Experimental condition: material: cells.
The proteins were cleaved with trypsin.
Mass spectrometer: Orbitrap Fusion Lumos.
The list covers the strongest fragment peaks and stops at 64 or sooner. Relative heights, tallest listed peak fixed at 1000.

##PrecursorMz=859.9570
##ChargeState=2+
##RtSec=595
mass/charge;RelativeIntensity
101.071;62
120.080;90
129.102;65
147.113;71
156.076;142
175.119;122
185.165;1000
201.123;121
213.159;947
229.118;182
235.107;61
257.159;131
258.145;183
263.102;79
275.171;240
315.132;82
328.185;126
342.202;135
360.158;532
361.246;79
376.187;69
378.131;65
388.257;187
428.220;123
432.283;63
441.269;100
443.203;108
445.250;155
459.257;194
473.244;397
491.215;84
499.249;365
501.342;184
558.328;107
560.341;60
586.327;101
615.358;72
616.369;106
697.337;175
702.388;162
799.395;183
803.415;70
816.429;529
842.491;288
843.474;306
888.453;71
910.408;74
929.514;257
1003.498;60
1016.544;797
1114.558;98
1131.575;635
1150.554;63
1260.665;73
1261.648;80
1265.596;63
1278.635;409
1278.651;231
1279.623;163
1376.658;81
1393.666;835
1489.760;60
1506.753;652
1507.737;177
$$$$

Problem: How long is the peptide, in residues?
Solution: The peptide is 15 residues long.

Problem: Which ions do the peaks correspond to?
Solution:
- 147.113: y1
- 275.171: y2
- 459.257: y4
- 615.358: y5
- 702.388: y6
- 816.429: y7
- 929.514: y8
- 1016.544: y9
- 1131.575: y10
- 1278.651: y11
- 1393.666: y12
- 697.337: y12(2+)
- 1506.753: y13
- 803.415: y14(2+)
- 213.159: b2
- 441.269: b4
- 1260.665: b11
- 129.102: y1-H2O
- 257.159: y2-H2O
- 258.145: y2-NH3
- 185.165: a2
- 201.123: SI internal
- 229.118: ID internal
- 235.107: DF-CO internal
- 263.102: DF internal
- 328.185: VID internal
- 376.187: IDF internal
- 378.131: DFD internal
- 491.215: IDFD internal
- 101.071: Imm-Q
- 120.080: Imm-F

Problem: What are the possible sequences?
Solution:
  IVIDFDSINSRPSQK: 0.99

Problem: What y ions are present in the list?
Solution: y1, y2, y4, y5, y6, y7, y8, y9, y10, y11, y12, y13 and y14.

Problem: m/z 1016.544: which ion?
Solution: Assignment for m/z 1016.544: y9, i.e. the last 9 residues (SINSRPSQK), charge 1+.